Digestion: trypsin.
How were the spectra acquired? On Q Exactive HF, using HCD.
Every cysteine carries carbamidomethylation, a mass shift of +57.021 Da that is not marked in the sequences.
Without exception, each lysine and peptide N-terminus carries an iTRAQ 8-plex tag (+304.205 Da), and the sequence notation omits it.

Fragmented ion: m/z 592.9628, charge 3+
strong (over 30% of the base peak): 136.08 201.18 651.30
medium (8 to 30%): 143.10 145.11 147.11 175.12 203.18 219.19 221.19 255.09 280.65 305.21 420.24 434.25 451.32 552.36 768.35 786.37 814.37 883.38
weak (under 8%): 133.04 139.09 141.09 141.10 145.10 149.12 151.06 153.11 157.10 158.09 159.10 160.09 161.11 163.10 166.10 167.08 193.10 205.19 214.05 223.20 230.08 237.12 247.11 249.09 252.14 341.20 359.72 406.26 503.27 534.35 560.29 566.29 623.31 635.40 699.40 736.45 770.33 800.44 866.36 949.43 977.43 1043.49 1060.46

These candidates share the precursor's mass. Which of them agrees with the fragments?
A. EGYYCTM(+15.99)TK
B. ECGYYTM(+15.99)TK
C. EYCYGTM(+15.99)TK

ECGYYTM(+15.99)TK, choice B. b and y ions matched to peaks: 6 for A, 8 for B and 6 for C.

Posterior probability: 99%
Interpreted peaks:
- 136.08: Imm-Y
- 651.30: b3
- 434.25: b1
- 451.32: y1
- 814.37: b4
- 786.37: a4
- 552.36: y2
- 305.21: whole tag
- 977.43: b5
- 635.40: y3-CH4SO
- 249.09: int. TM(+15.99)
- 736.45: y4-CH4SO
- 133.04: Imm-C(cam)
- 699.40: y3
- 341.20: y3-H2O++
- 1060.46: b6-H2O
- 566.29: a2
- 949.43: a5
- 406.26: a1
- 623.31: a3
- 800.44: y4
- 534.35: y2-H2O